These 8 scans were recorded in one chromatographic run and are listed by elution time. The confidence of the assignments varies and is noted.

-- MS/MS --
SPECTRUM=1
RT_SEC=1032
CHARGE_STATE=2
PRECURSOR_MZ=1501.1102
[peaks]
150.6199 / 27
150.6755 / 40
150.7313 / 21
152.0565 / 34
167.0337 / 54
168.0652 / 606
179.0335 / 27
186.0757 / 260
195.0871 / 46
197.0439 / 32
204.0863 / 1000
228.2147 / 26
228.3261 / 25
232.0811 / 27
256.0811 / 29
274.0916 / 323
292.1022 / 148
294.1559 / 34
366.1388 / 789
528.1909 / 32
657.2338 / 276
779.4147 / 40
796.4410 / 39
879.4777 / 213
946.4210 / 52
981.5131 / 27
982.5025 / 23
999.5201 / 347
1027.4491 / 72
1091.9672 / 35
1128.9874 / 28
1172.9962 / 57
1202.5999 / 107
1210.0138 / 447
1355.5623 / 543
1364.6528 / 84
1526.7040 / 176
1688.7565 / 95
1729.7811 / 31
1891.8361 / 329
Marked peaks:
b2 +GH: 195.0871
b3 +V: 294.1559
ox HexNAc-2H2O: 168.0652
ox HexNAc-H2O: 186.0757
ox HexNAc: 204.0863
ox NeuAc-H2O: 274.0916
ox NeuAc: 292.1022
ox HexHexNAc: 366.1388
ox Hex2HexNAc: 528.1909
ox HexHexNAcNeuAc: 657.2338
Y0: 796.4410
Y1: 999.5201
Y2: 1202.5999
Y3: 1364.6528
Y4: 1526.7040
Y5: 1688.7565
First choice: GHVN[Glycan:HexNAc4Hex5NeuAc2]ITR (probable, 90%)
Order not shown by the fragments: G1-H2, N4-R7

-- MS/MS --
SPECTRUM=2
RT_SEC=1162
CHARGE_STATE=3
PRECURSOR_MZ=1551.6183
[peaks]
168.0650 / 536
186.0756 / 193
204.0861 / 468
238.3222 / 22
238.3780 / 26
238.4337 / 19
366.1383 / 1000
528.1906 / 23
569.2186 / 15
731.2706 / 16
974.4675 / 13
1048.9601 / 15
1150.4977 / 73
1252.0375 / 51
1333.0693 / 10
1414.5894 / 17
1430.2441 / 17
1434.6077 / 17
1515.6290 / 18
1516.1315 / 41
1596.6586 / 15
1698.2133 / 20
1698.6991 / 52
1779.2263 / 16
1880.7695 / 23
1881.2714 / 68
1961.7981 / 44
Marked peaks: -
First choice: no confident match

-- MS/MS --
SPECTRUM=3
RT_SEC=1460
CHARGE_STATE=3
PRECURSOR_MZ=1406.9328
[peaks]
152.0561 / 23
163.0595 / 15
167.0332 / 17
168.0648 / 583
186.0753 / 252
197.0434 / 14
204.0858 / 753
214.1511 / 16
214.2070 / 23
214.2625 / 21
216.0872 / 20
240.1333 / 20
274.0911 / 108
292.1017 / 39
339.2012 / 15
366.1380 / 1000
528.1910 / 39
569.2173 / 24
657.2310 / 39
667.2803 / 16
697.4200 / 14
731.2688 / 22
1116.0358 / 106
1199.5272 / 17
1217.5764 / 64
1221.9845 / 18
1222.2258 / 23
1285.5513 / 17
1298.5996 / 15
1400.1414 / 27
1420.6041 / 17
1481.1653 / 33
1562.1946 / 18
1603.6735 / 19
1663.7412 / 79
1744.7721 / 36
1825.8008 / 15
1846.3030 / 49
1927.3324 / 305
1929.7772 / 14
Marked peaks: -
First choice: no confident match

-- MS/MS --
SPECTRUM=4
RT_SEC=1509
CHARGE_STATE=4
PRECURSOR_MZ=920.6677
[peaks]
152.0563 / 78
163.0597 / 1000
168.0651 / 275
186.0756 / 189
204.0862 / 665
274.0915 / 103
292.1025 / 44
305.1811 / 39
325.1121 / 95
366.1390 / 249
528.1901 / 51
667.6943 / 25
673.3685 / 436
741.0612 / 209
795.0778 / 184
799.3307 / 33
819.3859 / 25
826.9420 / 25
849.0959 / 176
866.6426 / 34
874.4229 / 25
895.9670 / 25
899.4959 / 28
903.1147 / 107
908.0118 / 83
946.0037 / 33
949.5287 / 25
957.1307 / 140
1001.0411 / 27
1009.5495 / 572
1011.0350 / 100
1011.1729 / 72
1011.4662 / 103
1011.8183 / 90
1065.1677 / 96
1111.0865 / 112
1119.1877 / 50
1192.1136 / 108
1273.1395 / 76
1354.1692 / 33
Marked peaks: -
First choice: none found

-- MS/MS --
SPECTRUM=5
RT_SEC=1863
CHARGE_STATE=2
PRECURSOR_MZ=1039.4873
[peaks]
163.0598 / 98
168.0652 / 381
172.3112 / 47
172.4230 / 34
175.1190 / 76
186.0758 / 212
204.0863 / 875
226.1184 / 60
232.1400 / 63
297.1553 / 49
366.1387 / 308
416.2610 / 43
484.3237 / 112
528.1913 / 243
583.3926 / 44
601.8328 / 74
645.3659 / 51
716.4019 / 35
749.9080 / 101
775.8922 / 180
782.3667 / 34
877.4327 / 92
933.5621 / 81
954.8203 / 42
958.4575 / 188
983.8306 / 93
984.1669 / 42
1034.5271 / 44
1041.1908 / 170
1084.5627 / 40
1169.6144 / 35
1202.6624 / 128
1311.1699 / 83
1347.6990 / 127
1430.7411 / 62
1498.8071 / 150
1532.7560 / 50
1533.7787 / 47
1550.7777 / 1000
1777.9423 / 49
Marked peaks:
y1 +R: 175.1190
y2 +G: 232.1400
y4 +AL: 416.2610
y6 +TQ: 645.3659
y7 +A: 716.4019
ox HexNAc-2H2O: 168.0652
ox HexNAc-H2O: 186.0758
ox HexNAc: 204.0863
ox HexHexNAc: 366.1387
ox Hex2HexNAc: 528.1913
Y1^2: 775.8922
Y2^2: 877.4327
Y3^2: 958.4575
Y0: 1347.6990
Y1: 1550.7777
First choice: ALGFEN[Glycan:HexNAc2Hex2]ATQALGR (probable, 90%)
Order not shown by the fragments: A1-N6, T8-Q9, A10-L11

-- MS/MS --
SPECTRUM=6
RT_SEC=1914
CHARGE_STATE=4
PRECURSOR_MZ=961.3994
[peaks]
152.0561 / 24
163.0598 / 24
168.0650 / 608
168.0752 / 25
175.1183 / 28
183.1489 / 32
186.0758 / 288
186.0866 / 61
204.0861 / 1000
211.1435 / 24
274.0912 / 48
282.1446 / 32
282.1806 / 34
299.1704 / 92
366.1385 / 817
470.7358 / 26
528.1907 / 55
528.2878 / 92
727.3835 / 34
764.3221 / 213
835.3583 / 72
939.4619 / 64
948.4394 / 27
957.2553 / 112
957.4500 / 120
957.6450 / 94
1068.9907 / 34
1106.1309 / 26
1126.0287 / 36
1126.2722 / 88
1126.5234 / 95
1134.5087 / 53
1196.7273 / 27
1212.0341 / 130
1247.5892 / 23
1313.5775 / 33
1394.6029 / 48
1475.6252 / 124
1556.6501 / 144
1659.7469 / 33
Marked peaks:
y7: 764.3221
y8 +A: 835.3583
y9 +L: 948.4394
y11 +GE: 1134.5087
y12 +L: 1247.5892
ox HexNAc-2H2O: 168.0650
ox HexNAc-H2O: 186.0758
ox HexNAc: 204.0861
ox HexHexNAc: 366.1385
ox Hex2HexNAc: 528.1907
Y1^2: 1212.0341
Y2^2: 1313.5775
Y3^2: 1394.6029
Y4^2: 1475.6252
Y5^2: 1556.6501
internal LAP: 282.1806
First choice: GDHNDSYALLGELAPC[Carbamidomethyl]GSTDK carrying about 1623 Da of N-glycan of unsettled composition (probable, 90%)

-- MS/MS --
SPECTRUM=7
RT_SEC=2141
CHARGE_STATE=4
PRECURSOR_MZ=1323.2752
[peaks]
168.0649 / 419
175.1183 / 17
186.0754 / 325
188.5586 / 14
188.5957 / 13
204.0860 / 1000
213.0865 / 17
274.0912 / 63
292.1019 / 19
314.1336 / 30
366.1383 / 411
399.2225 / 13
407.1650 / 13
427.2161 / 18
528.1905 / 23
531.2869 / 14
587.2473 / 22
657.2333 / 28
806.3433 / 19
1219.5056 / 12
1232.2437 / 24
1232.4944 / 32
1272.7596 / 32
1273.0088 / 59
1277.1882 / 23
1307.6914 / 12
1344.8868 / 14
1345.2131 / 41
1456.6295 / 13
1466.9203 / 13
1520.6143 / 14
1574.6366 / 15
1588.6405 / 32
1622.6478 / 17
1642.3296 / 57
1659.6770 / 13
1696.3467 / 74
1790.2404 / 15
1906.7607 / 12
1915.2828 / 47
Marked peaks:
y1 +R: 175.1183
y23^2: 1520.6143
b3 +TPD: 314.1336
b4 +L: 427.2161
b5 +C[Carbamidomethyl]: 587.2473
b10: 1219.5056
b13 +YYN: 1659.6770
a4: 399.2225
ox HexNAc-2H2O: 168.0649
ox HexNAc-H2O: 186.0754
ox HexNAc: 204.0860
ox HexHexNAc: 366.1383
ox Hex2HexNAc: 528.1905
Y1^3: 1277.1882
Y2^3: 1344.8868
Y1^2: 1915.2828
internal PD: 213.0865
Y2^3+i: 1345.2131
First choice: TPDLC[Carbamidomethyl]PIFC[Carbamidomethyl]DYYNPPHEC[Carbamidomethyl]EWHYEPC[Carbamidomethyl]GNR, glycosylated (about 1664 Da of glycan, composition uncertain) (probable, 90%)

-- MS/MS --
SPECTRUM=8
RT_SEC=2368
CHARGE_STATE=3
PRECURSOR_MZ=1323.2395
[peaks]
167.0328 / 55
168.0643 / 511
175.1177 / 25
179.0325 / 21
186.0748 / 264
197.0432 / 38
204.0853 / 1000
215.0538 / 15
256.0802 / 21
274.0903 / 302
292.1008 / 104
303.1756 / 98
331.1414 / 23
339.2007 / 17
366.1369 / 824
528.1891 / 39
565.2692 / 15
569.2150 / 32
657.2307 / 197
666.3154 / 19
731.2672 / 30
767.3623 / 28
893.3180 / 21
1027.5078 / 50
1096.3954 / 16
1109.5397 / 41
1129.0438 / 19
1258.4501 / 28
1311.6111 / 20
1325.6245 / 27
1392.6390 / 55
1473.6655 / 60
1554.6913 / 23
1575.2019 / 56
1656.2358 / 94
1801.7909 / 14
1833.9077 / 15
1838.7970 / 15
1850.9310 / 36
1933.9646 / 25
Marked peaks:
y1 +R: 175.1177
y3 +GA: 303.1756
y5 +FD: 565.2692
y6 +T: 666.3154
y7 +T: 767.3623
b3 +GLC[Carbamidomethyl]: 331.1414
ox HexNAc-2H2O: 168.0643
ox HexNAc-H2O: 186.0748
ox HexNAc: 204.0853
ox NeuAc-H2O: 274.0903
ox NeuAc: 292.1008
ox HexHexNAc: 366.1369
ox Hex2HexNAc: 528.1891
ox HexHexNAcNeuAc: 657.2307
Y1^2: 1027.5078
Y2^2: 1129.0438
Y0: 1850.9310
First choice: GLC[Carbamidomethyl]VLSVGAN[Glycan:HexNAc5Hex5NeuAc1]LTTFDGAR (probable, 90%)
Order not shown by the fragments: G1-C3, V4-L11, F14-D15, G16-A17

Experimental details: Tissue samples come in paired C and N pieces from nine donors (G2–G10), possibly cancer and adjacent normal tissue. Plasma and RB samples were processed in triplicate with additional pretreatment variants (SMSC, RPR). The digestion used trypsin. Note that fragmentation was by HCD.